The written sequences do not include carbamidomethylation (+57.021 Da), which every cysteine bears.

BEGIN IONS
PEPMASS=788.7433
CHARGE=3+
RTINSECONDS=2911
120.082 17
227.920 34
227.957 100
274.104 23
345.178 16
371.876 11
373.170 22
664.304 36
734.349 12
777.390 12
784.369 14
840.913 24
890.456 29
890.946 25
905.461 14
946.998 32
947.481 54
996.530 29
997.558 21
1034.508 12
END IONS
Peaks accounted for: y14^2 = 784.369 | y15^2 = 840.913 | y16^2 = 890.456 | y17^2 = 946.998 | y18^2 = 996.530 | b3 = 274.104 | b4 = 373.170 | a4 = 345.178 | Imm-F = 120.082
Best match: TGDVVIVLTGWRPGSGFTNTMR, 90%
Modified residues: none
Molecular formula: C104H166N30O31S
Calculated monoisotopic mass: 2363.2056 Da
Share of listed intensity explained: 38%
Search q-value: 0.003
Residues whose order the peaks leave open: T1-D3, T9-R22

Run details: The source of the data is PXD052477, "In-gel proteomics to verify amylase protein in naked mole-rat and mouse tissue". The study's record names Mus musculus and Heterocephalus glaber. Conditions of this sample: extract: in-gel tryptic digest. enzyme=trypsin. These are HCD spectra acquired on Orbitrap Exploris 480.